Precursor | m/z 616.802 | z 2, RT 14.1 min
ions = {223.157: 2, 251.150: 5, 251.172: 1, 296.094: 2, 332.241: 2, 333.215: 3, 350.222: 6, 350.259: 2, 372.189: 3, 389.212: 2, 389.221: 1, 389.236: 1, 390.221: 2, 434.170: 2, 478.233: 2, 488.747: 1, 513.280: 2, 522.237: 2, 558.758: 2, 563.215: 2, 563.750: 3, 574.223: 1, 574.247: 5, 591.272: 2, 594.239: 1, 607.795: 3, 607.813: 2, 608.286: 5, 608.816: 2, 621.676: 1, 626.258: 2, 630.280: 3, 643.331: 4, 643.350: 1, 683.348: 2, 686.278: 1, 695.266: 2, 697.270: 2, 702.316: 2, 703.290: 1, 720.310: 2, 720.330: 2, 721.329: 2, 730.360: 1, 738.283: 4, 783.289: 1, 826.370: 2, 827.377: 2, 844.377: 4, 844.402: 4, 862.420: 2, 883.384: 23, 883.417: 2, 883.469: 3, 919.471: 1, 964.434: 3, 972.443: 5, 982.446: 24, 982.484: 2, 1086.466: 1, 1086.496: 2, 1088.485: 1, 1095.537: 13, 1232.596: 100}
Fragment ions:
y3 +QNK	389.212
y5 +SD	591.272
y6 +E	720.310
y7 +Y	883.384
y8 +V	982.446
y9 +L	1095.537
b2 +HL	251.150
b3 +V	350.222
b4 +Y	513.280
b7 +ESD	844.377
b8 +Q	972.443
b9 +N	1086.496
y3-NH3	372.189
y5-NH3	574.247
y6-H2O	702.316
y6-NH3	703.290
y8-H2O	964.434
b7-H2O	826.370
a2	223.157
p-H2O++	607.795
p-NH3++	608.286
p	1232.596
Candidates: {"HLVYESDQNK": "firm"}
Mods: none; Calculated mass: 1231.5833 Da; Intensity explained: 73%; Bond coverage: 8 of 9; Protein's organism: Homo sapiens; Precursor neutral mass: 1231.589 Da; Stretches of unproven order: S6-D7

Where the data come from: The sample derives from Homo sapiens. The sample: strain: HEK293T; material: cell lysate; extract: TiO2 phosphopeptide enrichment. enzyme=trypsin.